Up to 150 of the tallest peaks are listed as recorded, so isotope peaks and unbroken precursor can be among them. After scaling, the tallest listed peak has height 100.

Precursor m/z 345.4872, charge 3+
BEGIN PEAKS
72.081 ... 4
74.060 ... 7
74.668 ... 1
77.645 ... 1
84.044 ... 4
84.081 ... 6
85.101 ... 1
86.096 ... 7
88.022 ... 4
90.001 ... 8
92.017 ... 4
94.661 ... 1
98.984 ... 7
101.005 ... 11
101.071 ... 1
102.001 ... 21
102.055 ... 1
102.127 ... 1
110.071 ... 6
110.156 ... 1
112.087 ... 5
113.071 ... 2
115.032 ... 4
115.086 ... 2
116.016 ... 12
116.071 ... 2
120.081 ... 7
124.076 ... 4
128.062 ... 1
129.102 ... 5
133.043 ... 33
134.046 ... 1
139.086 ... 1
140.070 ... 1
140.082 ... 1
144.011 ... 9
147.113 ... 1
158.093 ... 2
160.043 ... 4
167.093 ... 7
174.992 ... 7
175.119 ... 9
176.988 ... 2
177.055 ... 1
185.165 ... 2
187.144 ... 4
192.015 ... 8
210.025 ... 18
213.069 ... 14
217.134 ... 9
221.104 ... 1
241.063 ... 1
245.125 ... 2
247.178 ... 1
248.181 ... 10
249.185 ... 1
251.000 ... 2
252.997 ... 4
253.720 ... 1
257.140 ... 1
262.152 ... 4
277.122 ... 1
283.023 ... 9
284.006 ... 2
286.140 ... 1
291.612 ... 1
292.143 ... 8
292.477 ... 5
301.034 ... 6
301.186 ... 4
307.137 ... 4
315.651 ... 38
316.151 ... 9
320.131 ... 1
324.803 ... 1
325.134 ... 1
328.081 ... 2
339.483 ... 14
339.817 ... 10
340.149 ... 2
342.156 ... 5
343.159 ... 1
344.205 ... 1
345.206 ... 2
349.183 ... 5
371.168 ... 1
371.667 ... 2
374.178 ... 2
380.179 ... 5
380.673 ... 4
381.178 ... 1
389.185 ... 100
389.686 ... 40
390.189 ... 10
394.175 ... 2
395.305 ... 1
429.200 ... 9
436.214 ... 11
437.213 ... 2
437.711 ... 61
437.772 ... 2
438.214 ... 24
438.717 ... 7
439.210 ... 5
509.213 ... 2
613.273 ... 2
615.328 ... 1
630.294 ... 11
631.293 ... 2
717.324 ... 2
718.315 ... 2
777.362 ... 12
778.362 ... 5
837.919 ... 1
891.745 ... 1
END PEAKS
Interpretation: C[+57.0215]PFH[+57.0215]SSSR 90%
Calculated monoisotopic mass: 1033.4400 Da; Mass error: -0.2 ppm; Share of listed intensity explained: 62%; Backbone bonds with an ion: 7 of 7; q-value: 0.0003
Identified fragments: 389.185: y6++, 437.711: y7++, 389.686: y6++ isotope, 315.651: y5++, 133.043: a1, 438.214: y7++ isotope, 339.483: parent-H2O+++, 777.362: y6, 630.294: y5, 436.214: y4, 339.817: parent-H2O+++ isotope, 390.189: y6++ 2nd isotope, 316.151: y5++ isotope, 429.200: y7-NH3++, 175.119: y1, 292.143: y7+++, 438.717: y7++ 2nd isotope, 120.081: imm(F), 110.071: imm(H), 439.210: int PFH[+57.0215], 349.183: y3, 342.156: int FH[+57.0215], 778.362: y6 isotope, 380.179: y6-H2O++, 292.477: y7+++ isotope, 112.087: imm(R-NH3), 380.673: y6-NH3++, 262.152: y2, 307.137: y5-NH3++, 245.125: y2-NH3, 158.093: y1-NH3, 613.273: y5-NH3, 340.149: parent-H2O+++ 2nd isotope, 631.293: y5 isotope, 381.178: y6-NH3++ isotope, 343.159: int FH[+57.0215] isotope, 134.046: a1 isotope

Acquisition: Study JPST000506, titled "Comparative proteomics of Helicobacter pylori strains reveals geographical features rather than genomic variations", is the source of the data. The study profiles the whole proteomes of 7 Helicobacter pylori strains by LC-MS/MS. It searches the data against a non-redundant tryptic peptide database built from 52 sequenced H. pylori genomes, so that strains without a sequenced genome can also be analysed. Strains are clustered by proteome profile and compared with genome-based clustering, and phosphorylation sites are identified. Conditions of this sample: organism: Helicobacter pylori. enzyme=trypsin.